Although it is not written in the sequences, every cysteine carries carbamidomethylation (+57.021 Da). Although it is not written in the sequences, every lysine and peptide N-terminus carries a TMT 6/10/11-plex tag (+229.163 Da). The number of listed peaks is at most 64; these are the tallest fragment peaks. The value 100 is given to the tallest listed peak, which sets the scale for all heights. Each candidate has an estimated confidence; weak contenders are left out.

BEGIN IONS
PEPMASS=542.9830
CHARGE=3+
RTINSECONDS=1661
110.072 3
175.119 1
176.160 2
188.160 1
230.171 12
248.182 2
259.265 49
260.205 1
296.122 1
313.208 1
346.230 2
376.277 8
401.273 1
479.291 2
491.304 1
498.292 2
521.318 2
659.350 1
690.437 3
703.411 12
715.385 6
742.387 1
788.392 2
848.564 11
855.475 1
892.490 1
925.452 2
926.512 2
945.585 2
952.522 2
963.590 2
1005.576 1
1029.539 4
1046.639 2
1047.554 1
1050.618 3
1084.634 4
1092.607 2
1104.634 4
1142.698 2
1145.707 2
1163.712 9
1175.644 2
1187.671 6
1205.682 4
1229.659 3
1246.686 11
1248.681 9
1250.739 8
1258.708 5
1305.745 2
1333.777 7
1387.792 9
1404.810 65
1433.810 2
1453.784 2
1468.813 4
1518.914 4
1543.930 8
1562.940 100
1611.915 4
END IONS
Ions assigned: 230.171: intact tag | 848.564: y3 | 1163.712: y6 | 1250.739: y7 | 376.277: y1 | 1187.671: b7-CH4SO | 715.385: b5-CH4SO | 1050.618: y5 | 945.585: y4-H2O | 1145.707: y6-H2O | 963.590: y4 | 491.304: y2
Leading candidate: M[Oxidation]SLSDKDK, good, 90%
Mods: oxidation on M1 | Measured neutral mass: 1625.927 Da

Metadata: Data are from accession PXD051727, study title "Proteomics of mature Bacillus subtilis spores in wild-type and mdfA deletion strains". Taxon: Bacillus subtilis PY79. The sample: strain: PY79; material: mature spores; extract: high pH reversed-phase peptide fraction; fraction: 4. Cleavage enzyme: trypsin. Spectrometer: Orbitrap Fusion.